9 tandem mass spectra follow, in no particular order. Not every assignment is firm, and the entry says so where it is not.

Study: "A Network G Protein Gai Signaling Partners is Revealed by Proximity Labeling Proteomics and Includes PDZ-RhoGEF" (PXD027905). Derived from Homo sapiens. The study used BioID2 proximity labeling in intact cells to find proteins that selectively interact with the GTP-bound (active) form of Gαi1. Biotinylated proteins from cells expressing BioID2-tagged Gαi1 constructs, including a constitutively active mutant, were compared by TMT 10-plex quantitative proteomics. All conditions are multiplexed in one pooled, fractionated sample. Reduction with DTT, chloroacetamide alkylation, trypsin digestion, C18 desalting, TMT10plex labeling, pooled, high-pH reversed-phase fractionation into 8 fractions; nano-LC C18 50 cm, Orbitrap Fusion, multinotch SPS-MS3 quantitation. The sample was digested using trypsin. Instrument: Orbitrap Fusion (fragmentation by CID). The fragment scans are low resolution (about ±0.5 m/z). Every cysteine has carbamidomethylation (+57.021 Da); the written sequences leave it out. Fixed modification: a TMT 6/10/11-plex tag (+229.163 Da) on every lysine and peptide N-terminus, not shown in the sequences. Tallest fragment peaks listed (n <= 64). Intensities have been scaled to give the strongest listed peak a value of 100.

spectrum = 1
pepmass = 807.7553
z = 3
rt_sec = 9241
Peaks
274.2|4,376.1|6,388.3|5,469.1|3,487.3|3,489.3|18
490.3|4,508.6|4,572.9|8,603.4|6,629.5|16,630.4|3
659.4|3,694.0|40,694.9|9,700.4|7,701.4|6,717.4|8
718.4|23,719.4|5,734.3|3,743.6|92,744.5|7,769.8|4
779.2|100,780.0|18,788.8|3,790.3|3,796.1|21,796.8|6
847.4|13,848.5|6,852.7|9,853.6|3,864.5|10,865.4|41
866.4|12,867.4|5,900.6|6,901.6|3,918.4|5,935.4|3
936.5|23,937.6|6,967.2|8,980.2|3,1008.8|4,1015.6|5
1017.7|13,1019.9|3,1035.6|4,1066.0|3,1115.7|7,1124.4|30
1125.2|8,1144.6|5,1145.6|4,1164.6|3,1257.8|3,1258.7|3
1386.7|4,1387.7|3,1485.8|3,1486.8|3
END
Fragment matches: 274.2 is y2 | 388.3 is y3 | 489.3 is y4 | 603.4 is y5 | 718.4 is y6 | 865.4 is y7 | 936.5 is y8 | 1035.6 is y9 | 1164.6 is y10 | 900.6 is b6 | 1015.6 is b7 | 1144.6 is b8 | 572.9 is b8 2+ | 1257.8 is b9 | 629.5 is b9 2+ | 1386.7 is b10 | 694.0 is b10 2+ | 1485.8 is b11 | 743.6 is b11 2+ | 779.2 is b12 2+ | 852.7 is b13 2+ | 967.2 is b15 2+ | 1017.7 is b16 2+ | 1124.4 is b18 2+ | 700.4 is y6-H2O | 847.4 is y7-H2O | 490.3 is y4 13C | 719.4 is y6 13C | 866.4 is y7 13C | 901.6 is b6 13C | 937.6 is y8 13C | 1145.6 is b8 13C | 1258.7 is b9 13C | 1387.7 is b10 13C | 1486.8 is b11 13C
First choice: LLLEAMDELEVAFN(+0.98)NTNVR
Confidence: 60%
Alternatives: LLLEAMDELEVAFNN(+0.98)TNVR, 35%
Too few site-determining ions to place the modification firmly.
From protein: Acetyl-CoA carboxylase 1 (ACACA, Q13085)

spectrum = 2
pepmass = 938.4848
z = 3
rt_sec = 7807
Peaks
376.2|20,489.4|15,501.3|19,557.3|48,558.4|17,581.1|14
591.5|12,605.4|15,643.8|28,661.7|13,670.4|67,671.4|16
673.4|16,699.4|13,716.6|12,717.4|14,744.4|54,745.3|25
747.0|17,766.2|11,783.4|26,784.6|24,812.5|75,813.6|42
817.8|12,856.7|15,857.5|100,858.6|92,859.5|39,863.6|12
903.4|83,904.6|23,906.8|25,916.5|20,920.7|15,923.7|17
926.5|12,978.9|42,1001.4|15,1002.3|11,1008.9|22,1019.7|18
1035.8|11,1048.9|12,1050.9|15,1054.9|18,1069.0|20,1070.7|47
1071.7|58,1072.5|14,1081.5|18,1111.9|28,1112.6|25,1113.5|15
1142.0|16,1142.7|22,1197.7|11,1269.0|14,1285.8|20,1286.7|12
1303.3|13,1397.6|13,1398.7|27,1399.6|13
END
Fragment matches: 557.3 is y5 | 670.4 is y6 | 783.4 is y7 | 1397.6 is y13 | 699.4 is y13 2+ | 978.9 is y18 2+ | 1070.7 is y20 2+ | 673.4 is b4 | 744.4 is b5 | 857.5 is b6 | 1398.7 is b11-NH3 | 747.0 is y14-H2O 2+ or y21 3+ | 558.4 is y5 13C | 671.4 is y6 13C | 745.3 is b5 13C | 1399.6 is b11-NH3 13C
First choice: QSEVALPCTSIEADEGLIIGTHSR at M+1
Confidence: 90%
Alternatives: none
From protein: Biorientation of chromosomes in cell division protein 1-like 1 (BOD1L1, Q8NFC6); Order not fixed by the main ion series: Q1-V4, P7-I11, E12-L17, G20-R24

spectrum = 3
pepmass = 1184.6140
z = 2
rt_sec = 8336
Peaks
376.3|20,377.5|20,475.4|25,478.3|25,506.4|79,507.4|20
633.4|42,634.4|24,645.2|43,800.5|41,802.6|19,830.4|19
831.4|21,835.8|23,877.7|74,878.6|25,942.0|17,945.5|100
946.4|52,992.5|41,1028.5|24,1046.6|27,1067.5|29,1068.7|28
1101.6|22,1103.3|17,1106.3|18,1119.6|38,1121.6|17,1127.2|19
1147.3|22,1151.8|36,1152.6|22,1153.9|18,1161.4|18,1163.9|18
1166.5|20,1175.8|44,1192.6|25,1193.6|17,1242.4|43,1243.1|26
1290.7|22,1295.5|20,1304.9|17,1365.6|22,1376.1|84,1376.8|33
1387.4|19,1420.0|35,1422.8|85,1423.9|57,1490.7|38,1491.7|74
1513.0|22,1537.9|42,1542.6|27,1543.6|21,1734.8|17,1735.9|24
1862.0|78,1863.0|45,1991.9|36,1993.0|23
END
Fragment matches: 376.3 is y1 | 475.4 is y2 | 633.4 is y4 | 877.7 is y6 | 992.5 is y7 | 1121.6 is y8 | 1192.6 is y9 | 1422.8 is y11 | 1537.9 is y12 | 1862.0 is y15 | 506.4 is b2 | 830.4 is b5 | 945.5 is b6 | 1046.6 is b7 | 1490.7 is b11 | 1734.8 is b13 | 1991.9 is b16 | 1028.5 is b7-H2O | 478.3 is a2 | 802.6 is a5 | 507.4 is b2 13C | 878.6 is y6 13C | 946.4 is b6 13C | 1193.6 is y9 13C | 1423.9 is y11 13C | 1863.0 is y15 13C | 1993.0 is b16 13C
First choice: FEPQVDTEAEDMISAVK at M+1
Confidence: 99%
Alternatives: none
From protein: Tyrosine-protein kinase BAZ1B (BAZ1B, Q9UIG0); Order not fixed by the main ion series: F1-E2, P3-V5, M12-I13, S14-A15

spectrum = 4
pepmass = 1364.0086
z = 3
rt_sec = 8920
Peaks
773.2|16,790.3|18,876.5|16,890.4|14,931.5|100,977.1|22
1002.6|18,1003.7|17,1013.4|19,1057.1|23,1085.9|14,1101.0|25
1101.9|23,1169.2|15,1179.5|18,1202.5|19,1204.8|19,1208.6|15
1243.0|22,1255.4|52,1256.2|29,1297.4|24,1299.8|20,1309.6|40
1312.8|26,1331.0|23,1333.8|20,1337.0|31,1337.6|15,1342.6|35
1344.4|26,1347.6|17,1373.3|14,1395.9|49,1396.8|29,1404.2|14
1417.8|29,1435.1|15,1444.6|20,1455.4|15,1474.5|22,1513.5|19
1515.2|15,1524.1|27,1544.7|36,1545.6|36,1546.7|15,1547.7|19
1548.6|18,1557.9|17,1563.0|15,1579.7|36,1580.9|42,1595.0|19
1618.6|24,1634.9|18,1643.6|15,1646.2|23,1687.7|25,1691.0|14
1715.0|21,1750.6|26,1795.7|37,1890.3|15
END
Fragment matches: 1544.7 is y13 | 977.1 is y17 2+ | 1057.1 is y18 2+ | 1255.4 is y22 2+ | 1337.0 is y23 2+ | 1579.7 is b14 | 1545.6 is y13 13C | 1580.9 is b14 13C
First choice: SN(+0.98)GLGPVMSGNTAYPVISCPPLTPDWGVQDVWSSLR at M+2
Confidence: 35%
Alternatives: SNGLGPVMSGN(+0.98)TAYPVISCPPLTPDWGVQDVWSSLR at M+2, 5%

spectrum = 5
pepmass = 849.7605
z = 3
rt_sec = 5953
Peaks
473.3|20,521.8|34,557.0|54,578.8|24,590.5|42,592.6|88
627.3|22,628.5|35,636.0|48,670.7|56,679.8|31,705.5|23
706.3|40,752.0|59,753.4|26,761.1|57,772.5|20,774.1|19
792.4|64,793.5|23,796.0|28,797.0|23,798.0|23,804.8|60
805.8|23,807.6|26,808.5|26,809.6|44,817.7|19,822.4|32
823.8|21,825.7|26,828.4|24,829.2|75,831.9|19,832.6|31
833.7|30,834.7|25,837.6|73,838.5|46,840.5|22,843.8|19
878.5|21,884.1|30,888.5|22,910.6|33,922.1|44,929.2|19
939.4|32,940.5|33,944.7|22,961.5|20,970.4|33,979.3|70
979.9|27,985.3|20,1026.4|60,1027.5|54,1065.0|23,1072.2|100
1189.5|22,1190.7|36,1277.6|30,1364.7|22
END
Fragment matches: 590.5 is y5 | 705.5 is y6 | 792.4 is y7 | 939.4 is y8 | 1026.4 is y9 | 1189.5 is y10 | 753.4 is y14 2+ | 840.5 is y16 2+ | 884.1 is y17 2+ | 557.0 is b9 2+ | 592.6 is b10 2+ | 636.0 is b11 2+ | 679.8 is b12 2+ | 761.1 is b13 2+ | 804.8 is b14 2+ | 979.3 is b17 2+ | 843.8 is prec-H2O 3+ | 793.5 is y7 13C
First choice: RLSPPSSSAASSYSFSDLNSTR at M+1
Confidence: 98%
Alternatives: none
From protein: Emerin (EMD, P50402); Order not fixed by the main ion series: R1-P5, L18-R22

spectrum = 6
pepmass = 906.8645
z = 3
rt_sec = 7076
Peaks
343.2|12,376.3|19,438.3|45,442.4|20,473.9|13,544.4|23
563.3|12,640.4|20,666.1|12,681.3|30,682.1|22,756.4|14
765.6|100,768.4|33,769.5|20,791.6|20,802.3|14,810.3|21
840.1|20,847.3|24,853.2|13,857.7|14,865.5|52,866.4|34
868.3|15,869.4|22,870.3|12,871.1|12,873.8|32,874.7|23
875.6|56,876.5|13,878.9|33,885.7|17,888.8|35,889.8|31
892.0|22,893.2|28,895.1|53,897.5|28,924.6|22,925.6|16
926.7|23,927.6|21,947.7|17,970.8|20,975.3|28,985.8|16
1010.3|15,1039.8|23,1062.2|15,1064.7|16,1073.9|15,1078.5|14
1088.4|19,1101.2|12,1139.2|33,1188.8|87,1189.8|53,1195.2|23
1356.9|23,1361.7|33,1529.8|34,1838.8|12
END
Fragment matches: 376.3 is y1 | 544.4 is y3 | 875.6 is y6 | 438.3 is y6 2+ | 473.9 is y7 2+ | 1361.7 is y12 | 1529.8 is y14 | 765.6 is y14 2+ | 878.9 is y16 2+ | 1039.8 is y19 2+ | 1195.2 is y22 2+ | 442.4 is b2 | 640.4 is b4 | 865.5 is b6 | 1188.8 is b9 | 1356.9 is b11 | 970.8 is b18 2+ | 756.4 is y14-H2O 2+ | 1010.3 is b19-H2O 2+ | 681.3 is y12 2+ or y4 | 866.4 is b6 13C | 876.5 is y6 13C | 1189.8 is b9 13C
First choice: VLPTPQPLLPAPSGSSAPPHPAK at M+1
Confidence: 99%
Alternatives: none
From protein: BCL-6 corepressor-like protein 1 (BCORL1, Q5H9F3); Order not fixed by the main ion series: P3-T4, P5-Q6, P10-A11, P12-S16, P19-H20, P21-A22

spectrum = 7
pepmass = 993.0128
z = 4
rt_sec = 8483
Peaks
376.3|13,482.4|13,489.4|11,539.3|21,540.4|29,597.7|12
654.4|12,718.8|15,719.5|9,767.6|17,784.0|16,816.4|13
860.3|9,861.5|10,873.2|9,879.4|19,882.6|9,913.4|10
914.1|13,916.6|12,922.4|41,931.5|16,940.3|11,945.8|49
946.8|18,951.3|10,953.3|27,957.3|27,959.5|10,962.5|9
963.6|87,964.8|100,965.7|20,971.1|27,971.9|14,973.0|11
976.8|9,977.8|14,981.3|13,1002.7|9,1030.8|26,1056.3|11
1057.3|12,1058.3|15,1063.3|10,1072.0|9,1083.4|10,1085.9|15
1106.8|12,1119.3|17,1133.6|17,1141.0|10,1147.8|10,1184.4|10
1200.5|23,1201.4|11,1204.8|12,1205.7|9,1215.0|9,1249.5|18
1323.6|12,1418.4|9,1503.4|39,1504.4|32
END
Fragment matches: 376.3 is y1 | 539.3 is y2 | 654.4 is y3 | 767.6 is y4 | 963.6 is y6 | 482.4 is y6 2+ | 1133.6 is y8 | 1204.8 is y9 | 1072.0 is y17 2+ | 540.4 is b5 2+ | 913.4 is b11 2+ | 971.1 is b12 2+ | 1249.5 is b17 2+ | 922.4 is b19 3+ | 1418.4 is b20 2+ | 945.8 is b20 3+ | 964.8 is b21 3+ | 1503.4 is b22 2+ | 1205.7 is y9 13C
First choice: KEFTDLMIEMEDQTNDVHEAGIPVLDYK at M+1
Confidence: 99%
Alternatives: none
From protein: Plexin-B2 (PLXNB2, O15031); Order not fixed by the main ion series: K1-D5, L6-E11, Q13-V17, H18-E19, P23-V24

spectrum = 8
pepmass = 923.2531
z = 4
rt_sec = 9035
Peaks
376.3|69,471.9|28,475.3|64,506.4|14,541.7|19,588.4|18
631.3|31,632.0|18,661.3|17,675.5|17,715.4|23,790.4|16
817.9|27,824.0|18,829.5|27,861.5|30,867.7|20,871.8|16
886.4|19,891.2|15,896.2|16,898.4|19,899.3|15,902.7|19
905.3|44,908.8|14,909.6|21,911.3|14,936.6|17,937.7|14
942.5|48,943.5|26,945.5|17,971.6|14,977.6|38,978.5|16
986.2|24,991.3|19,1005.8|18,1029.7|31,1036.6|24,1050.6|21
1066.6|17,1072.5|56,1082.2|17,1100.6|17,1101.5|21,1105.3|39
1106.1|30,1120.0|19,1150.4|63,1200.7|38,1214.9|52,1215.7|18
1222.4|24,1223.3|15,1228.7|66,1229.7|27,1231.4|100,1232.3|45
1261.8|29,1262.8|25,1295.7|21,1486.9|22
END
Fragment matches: 376.3 is y1 | 475.3 is y2 | 588.4 is y3 | 675.5 is y4 | 936.6 is y6 | 1261.8 is y9 | 1231.4 is y20 2+ | 715.4 is b5 | 829.5 is b6 | 942.5 is b7 | 1100.6 is b9 | 1228.7 is b10 | 986.2 is b17 2+ | 1029.7 is b18 2+ | 1150.4 is b20 2+ | 1214.9 is b21 2+ | 1486.9 is y11-NH3 | 1222.4 is y20-H2O 2+ | 1200.7 is a10 | 943.5 is b7 13C | 1229.7 is b10 13C | 1262.8 is y9 13C
First choice: SPSDVNISAQPALSNFISQLEPEVFNSLVK at M+1
Confidence: 85%
Alternatives: none
From protein: Protein TASOR (TASOR, Q9UK61); Order not fixed by the main ion series: S1-V5, S8-A9, P11-I17, Q19-L20, P22-V24, F25-N26

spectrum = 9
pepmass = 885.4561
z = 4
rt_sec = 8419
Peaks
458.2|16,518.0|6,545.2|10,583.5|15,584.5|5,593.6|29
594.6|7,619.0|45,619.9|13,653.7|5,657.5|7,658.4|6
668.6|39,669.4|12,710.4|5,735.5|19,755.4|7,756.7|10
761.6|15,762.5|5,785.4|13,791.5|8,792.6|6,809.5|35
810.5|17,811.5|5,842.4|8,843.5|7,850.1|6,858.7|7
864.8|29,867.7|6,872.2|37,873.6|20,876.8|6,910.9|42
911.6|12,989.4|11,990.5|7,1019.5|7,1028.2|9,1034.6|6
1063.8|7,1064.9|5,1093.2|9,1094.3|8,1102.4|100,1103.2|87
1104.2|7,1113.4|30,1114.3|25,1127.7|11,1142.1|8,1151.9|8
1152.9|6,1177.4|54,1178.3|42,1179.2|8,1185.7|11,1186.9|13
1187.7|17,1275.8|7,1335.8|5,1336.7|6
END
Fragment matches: 458.2 is y4 | 545.2 is y5 | 755.4 is y7 | 842.4 is y8 | 989.4 is y9 | 1185.7 is y11 | 593.6 is y11 2+ | 657.5 is y13 2+ | 1102.4 is y22 2+ | 1151.9 is y23 2+ | 910.9 is y27 3+ | 710.4 is b4 | 809.5 is b5 | 1034.6 is b7 | 583.5 is b8 2+ | 619.0 is b9 2+ | 1335.8 is b10 | 668.6 is b10 2+ | 1028.2 is b17 2+ | 1063.8 is b18 2+ | 1113.4 is b19 2+ | 1177.4 is b21 2+ | 1093.2 is y22-H2O 2+ | 791.5 is b5-H2O | 810.5 is b5 13C | 990.5 is y9 13C | 1336.7 is b10 13C
First choice: FVFSVPQMAVPEGDLHAAVGAPVM(+15.99)SPLSPGER at M+1
Confidence: 90%
Alternatives: FVFSVPQ(+0.98)MAVPEGDLHAAVGAPVM(+15.99)SPLSPGER, 10%
Deamidation and a 13C precursor both add about 1 Da.
From protein: Protein AHNAK2 (AHNAK2, Q8IVF2); Order not fixed by the main ion series: F1-S4, P6-Q7, P11-A17, G20-A21, P22-V23, P26-L27, P29-R32